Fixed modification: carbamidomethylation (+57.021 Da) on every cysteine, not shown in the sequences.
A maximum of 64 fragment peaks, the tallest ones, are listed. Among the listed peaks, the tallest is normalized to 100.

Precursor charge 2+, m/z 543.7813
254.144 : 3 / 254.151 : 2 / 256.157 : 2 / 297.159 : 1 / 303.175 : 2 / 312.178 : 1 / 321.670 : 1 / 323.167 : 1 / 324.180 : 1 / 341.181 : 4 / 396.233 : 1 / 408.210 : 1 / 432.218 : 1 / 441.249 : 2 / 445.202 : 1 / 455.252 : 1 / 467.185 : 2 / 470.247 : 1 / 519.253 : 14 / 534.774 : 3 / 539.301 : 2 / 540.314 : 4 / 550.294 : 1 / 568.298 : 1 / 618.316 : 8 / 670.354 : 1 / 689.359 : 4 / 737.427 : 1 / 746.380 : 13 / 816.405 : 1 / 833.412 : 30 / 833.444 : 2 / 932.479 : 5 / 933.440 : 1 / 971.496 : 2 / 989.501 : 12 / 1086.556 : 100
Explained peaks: 303.175 -> y2 +QR; 432.218 -> y3 +E; 519.253 -> y4 +S; 618.316 -> y5 +V; 689.359 -> y6 +A; 746.380 -> y7 +G; 833.412 -> y8 +S; 932.479 -> y9 +V; 989.501 -> y10 +G; 254.151 -> b3 +PGV; 341.181 -> b4 +S; 408.210 -> y8-H2O^2; 971.496 -> y10-H2O; 323.167 -> b4-H2O; 550.294 -> b7-H2O; 534.774 -> p-H2O^2; 1086.556 -> p
Plausible peptides:
1. PGVSGAVSEQR (confidence 99%)
Chemical formula: C44H75N15O17; Calculated mass: 1085.5465 Da; Bond coverage: 9 of 10; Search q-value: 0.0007; Source protein: Outer membrane efflux protein (CCNA_00849, A0A0H3C7Y7); Position in protein: 99-109; Protein's organism: Caulobacter vibrioides; Observed mass: 1085.548 Da; Stretches of unproven order: Q10-R11

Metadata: The biological source of the sample is Caulobacter vibrioides NA1000. Experimental condition: strain: NA1000; material: whole cells. Protease used: trypsin. Data acquired on timsTOF Pro.